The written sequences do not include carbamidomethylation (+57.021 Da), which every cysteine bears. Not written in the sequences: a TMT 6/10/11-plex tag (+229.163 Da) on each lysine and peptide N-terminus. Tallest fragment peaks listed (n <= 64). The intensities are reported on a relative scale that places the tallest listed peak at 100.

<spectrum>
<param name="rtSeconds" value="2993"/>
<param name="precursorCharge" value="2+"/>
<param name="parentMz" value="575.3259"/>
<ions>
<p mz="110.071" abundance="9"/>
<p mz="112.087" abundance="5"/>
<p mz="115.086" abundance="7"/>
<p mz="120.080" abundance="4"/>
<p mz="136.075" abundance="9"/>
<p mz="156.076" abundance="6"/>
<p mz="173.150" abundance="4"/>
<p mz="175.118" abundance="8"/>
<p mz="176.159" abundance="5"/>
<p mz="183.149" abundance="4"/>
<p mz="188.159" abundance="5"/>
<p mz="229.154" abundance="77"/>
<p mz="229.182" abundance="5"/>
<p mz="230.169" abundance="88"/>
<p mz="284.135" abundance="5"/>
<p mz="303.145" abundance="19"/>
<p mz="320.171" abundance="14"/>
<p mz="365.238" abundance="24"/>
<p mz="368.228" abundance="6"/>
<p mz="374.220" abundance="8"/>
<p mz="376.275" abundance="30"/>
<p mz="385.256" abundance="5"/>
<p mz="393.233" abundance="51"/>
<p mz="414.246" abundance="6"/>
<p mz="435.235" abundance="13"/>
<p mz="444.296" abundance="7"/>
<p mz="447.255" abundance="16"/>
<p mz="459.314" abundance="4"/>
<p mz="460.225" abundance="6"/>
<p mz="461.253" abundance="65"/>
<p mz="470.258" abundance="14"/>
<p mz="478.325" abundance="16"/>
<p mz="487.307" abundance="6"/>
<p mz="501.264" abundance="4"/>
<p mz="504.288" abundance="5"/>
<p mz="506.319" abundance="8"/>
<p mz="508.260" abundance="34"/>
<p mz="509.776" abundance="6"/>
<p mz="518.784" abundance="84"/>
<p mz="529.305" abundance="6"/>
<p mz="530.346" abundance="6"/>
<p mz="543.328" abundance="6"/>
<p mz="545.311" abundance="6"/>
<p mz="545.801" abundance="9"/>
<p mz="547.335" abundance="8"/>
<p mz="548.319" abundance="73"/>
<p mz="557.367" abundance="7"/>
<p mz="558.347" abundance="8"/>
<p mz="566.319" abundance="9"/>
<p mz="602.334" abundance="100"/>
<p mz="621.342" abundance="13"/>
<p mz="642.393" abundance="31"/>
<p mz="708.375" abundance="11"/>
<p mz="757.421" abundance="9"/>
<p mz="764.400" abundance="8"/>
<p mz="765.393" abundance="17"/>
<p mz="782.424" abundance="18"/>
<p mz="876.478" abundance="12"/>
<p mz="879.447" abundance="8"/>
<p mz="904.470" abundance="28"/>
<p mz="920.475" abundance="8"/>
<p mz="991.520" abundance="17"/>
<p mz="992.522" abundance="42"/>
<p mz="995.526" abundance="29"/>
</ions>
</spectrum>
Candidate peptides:
1. YDLSGRPL - 99%
Formula: C49[13C]4H85N12[15N]O15
Error: -1.8 ppm
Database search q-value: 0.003
Neutral mass: 1148.637 Da
Specificity: one end was not made by the enzyme
Peak assignments: 112.09 [R-NH3 immonium]; 136.08 [Y immonium]; 229.15 [y2]; 230.17 [tag ion]; 365.24 [a1]; 368.23 [y3-NH3]; 385.26 [y3]; 393.23 [b1]; 414.25 [internal LSGR]; 461.25 [b6(2+)]; 501.26 [b7-NH3(2+)]; 508.26 [b2]; 509.78 [b7(2+)]; 529.31 [y5]; 566.32 [precursor-H2O(2+)]; 621.34 [b3]; 642.39 [y6]; 708.38 [b4]; 757.42 [y7]; 765.39 [b5]; 904.47 [b6-NH3]

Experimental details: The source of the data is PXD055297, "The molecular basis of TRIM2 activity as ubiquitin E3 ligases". Species listed for the study: Homo sapiens and Mus musculus. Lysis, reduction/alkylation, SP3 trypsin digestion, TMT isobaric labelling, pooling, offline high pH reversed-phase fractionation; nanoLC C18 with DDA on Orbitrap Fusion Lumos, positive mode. Experimental condition: method: TMT isobaric labelling, high pH reversed-phase fractionation, nanoLC-MS/MS DDA; fraction: fraction 10. Protease used: trypsin. The fragments were produced by HCD.